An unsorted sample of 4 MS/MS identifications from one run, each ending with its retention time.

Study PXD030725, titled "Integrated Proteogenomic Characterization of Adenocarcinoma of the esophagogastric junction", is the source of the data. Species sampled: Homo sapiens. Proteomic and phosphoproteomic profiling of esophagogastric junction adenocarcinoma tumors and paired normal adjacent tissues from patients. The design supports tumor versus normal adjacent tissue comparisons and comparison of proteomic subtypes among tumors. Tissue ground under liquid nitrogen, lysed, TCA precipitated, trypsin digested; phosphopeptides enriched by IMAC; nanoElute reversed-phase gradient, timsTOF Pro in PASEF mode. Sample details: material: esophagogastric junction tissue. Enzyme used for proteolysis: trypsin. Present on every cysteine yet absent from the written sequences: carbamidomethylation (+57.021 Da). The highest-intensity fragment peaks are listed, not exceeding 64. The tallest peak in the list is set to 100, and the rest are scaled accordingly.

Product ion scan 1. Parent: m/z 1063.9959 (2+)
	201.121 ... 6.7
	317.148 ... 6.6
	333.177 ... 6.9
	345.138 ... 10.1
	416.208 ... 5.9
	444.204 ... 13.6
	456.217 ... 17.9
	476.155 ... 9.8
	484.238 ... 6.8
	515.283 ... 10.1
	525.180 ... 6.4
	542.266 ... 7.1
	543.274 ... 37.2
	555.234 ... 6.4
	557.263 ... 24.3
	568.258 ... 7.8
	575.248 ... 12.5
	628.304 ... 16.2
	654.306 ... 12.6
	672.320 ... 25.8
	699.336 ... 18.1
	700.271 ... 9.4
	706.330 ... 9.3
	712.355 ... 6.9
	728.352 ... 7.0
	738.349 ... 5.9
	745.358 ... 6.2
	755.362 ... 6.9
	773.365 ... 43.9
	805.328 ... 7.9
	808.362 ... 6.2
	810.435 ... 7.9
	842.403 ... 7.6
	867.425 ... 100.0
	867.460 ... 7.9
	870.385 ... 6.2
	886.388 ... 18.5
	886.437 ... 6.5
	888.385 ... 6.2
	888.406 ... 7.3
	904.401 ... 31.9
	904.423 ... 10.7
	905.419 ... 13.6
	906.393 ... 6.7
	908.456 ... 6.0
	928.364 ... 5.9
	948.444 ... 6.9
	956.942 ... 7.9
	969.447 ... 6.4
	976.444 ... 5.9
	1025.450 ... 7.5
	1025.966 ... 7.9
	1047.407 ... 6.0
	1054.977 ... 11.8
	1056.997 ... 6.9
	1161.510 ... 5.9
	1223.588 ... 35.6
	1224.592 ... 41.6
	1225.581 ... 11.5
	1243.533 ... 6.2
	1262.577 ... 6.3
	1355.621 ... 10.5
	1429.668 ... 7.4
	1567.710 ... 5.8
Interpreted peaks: 456.217 is y4 | 557.263 is y5 | 628.304 is y6 | 699.336 is y7 | 867.425 is y9 | 1223.588 is y12 | 842.403 is y16^2+ | 345.138 is b3 | 444.204 is b4 | 543.274 is b5 | 672.320 is b6 | 773.365 is b7 | 904.401 is b8 | 654.306 is b6-18 | 755.362 is b7-18 | 886.388 is b8-18 | 1047.407 is b9-17 | 1243.533 is b11-17 | 317.148 is a3 | 416.208 is a4 | 515.283 is a5 | 1054.977 is prec-18^2+ | 1224.592 is y12 13C
Possible sequences:
  SQEVVETMCPVPAAATSNVH (confidence 99%)
RT: 43.9 min

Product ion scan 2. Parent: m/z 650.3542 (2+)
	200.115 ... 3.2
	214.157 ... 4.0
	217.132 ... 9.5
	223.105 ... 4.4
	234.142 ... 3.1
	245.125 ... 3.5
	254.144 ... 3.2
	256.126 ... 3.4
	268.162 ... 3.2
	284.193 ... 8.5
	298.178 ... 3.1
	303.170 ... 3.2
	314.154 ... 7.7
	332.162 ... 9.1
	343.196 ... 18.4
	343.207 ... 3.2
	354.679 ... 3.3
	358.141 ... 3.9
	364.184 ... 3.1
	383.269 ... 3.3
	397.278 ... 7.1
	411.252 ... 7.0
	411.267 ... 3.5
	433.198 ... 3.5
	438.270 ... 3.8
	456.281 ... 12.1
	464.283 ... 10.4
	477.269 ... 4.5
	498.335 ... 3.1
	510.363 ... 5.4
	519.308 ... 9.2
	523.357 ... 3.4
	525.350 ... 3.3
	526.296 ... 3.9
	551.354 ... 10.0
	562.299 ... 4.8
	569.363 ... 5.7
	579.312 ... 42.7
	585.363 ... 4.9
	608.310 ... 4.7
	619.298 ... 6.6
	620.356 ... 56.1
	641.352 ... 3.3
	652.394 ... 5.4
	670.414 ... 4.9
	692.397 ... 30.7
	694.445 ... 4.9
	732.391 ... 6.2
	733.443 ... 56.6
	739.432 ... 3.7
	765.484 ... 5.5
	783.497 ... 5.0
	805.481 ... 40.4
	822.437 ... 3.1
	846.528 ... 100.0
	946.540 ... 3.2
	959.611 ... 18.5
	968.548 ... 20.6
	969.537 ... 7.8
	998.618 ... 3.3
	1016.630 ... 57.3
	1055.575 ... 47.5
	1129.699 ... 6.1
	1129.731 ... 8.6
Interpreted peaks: 464.283 is y4 | 579.312 is y5 | 692.397 is y6 | 805.481 is y7 | 968.548 is y8 | 1055.575 is y9 | 332.162 is b3 | 608.310 is b5 | 314.154 is b3-18 | 641.352 is prec-18^2+ | 364.184 is LSY internal | 477.269 is LSYL internal
Possible sequences:
  MLSYLIN(deam)GFIK (confidence 98%)
RT: 74.1 min

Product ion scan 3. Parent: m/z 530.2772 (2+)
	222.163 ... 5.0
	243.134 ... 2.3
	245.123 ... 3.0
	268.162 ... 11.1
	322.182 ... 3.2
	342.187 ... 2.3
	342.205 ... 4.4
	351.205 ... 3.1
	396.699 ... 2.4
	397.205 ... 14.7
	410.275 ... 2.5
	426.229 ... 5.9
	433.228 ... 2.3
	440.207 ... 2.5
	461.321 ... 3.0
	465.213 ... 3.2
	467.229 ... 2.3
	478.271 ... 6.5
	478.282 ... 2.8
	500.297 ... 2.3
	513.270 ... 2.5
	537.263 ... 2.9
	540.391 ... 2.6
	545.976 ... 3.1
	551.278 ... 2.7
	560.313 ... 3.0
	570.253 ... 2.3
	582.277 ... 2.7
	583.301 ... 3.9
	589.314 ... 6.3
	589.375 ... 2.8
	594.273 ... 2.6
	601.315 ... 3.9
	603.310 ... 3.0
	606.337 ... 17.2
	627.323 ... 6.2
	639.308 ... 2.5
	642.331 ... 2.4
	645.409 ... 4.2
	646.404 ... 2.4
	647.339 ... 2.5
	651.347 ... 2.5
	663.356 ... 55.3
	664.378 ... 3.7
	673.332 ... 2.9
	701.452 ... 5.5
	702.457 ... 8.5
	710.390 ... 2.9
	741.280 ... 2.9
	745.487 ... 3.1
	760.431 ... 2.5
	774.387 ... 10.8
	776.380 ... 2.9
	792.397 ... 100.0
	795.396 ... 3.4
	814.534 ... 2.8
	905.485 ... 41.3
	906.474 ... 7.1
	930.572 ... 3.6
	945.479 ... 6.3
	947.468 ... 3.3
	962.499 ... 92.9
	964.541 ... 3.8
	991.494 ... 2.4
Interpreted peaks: 322.182 is y2 | 478.282 is y4 | 606.337 is y5 | 663.356 is y6 | 792.397 is y7 | 396.699 is y7^2+ | 905.485 is y8 | 962.499 is y9 | 268.162 is b3 | 397.205 is b4 | 582.277 is b6 | 639.308 is b7 | 589.314 is y5-17 | 774.387 is y7-18 | 945.479 is y9-17 | 243.134 is IE internal
Possible sequences:
  PGIEGQGVFR (confidence 99%)
RT: 63.7 min

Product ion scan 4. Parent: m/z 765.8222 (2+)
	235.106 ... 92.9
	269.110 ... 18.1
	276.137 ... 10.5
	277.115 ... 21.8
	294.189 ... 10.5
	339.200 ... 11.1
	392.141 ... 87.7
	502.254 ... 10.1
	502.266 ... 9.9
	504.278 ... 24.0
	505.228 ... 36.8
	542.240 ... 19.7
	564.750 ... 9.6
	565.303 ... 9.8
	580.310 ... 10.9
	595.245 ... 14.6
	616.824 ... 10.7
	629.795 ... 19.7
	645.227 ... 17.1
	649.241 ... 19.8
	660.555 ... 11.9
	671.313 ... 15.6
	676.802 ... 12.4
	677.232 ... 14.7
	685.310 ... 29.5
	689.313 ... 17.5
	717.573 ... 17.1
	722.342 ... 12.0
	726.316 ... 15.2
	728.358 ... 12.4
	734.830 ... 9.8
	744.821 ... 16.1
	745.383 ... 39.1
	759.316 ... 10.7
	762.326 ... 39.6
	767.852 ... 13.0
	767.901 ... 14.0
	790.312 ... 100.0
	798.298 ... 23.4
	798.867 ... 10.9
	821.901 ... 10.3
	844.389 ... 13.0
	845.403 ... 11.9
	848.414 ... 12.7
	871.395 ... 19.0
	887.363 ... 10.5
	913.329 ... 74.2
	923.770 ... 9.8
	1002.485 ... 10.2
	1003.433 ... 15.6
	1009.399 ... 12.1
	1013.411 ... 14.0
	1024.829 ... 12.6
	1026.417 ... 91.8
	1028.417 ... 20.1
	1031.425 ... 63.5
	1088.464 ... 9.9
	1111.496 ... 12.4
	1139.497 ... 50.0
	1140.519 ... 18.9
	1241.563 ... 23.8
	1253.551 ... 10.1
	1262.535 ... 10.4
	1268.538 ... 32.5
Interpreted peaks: 269.110 is y2 | 798.298 is y6 | 913.329 is y7 | 1026.417 is y8 | 1139.497 is y9 | 1268.538 is y10 | 392.141 is b3 | 505.228 is b4 | 1262.535 is b10 | 1009.399 is y8-17 | 235.106 is a2
Possible sequences:
  DFEIIDNHDYSY (confidence 99%)
RT: 58.6 min